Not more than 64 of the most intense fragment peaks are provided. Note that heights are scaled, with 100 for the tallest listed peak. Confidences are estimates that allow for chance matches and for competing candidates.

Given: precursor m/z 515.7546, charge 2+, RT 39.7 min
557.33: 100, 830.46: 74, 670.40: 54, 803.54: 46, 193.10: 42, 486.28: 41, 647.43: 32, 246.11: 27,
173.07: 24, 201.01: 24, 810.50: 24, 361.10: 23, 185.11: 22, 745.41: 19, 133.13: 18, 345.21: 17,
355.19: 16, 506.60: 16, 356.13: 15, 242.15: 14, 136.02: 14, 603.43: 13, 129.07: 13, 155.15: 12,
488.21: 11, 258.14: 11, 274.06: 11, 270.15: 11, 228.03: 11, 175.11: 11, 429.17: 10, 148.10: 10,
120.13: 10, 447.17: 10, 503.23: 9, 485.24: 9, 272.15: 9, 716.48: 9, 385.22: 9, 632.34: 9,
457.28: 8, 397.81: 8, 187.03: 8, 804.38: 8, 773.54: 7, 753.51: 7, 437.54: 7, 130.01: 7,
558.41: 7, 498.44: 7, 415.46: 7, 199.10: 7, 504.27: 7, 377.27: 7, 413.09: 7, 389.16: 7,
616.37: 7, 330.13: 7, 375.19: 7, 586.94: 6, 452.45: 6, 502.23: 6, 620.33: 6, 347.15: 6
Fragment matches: 185.11 [y1 +R[Label:13C(6)15N(4)]]; 242.15 [y2 +G]; 355.19 [y3 +L]; 486.28 [y4 +M]; 557.33 [y5 +A]; 670.40 [y6 +L]; 830.46 [y7 +C[Carbamidomethyl]]; 201.01 [b2 +AE]; 361.10 [b3 +C[Carbamidomethyl]]; 173.07 [a2]; 558.41 [y5 iso1]
Interpretation: AEC[Carbamidomethyl]LAMLGR[Label:13C(6)15N(4)] (prob. 0.99)
Modified residues: carbamidomethylation on C3 and a heavy SILAC label on R9 | Elemental formula: C35[13C]6H73N9[15N]4O13S2 | Theoretical neutral mass: 1029.4975 Da | Explained intensity: 39% | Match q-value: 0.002 | Protein match: DnaJ homolog subfamily C member 7 (DNAJC7, Q99615) | Location: 183-191 | Stretches of unproven order: A1-E2

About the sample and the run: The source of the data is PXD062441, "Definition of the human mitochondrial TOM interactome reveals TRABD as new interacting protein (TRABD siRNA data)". The sample comes from Homo sapiens. Sample conditions: strain: HEK293 Flp-In T-REx; material: whole cell lysate; medium: SILAC DMEM high glucose with 10% dialyzed FBS; time: 72 h after siRNA transfection; silac mix: TRABD siRNA versus non-targeting siRNA. Digestion enzyme: trypsin. The mass spectrometer used was Orbitrap Ascend, with HCD as the fragmentation method. The fragment scans are low resolution (about ±0.5 m/z).